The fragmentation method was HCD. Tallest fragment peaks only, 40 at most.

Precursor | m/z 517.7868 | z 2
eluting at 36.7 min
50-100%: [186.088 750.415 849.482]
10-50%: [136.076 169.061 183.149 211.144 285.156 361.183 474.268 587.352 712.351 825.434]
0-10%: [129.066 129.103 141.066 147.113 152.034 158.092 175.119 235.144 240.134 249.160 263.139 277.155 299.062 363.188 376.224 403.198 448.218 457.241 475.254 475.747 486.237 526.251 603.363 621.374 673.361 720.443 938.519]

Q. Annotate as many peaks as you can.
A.
* 361.18 = y3
* 474.27 = y4
* 587.35 = y5
* 750.42 = y6
* 849.48 = y7
* 186.09 = b2
* 285.16 = b3
* 448.22 = b4
* 457.24 = y4-NH3
* 169.06 = b2-NH3
* 158.09 = a2
* 235.14 = internal VY-CO
* 249.16 = internal YI-CO
* 263.14 = internal VY
* 277.16 = internal YI
* 376.22 = internal VYI
* 136.08 = Imm-Y

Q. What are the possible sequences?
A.
1. GQVYILGRE, probability 99%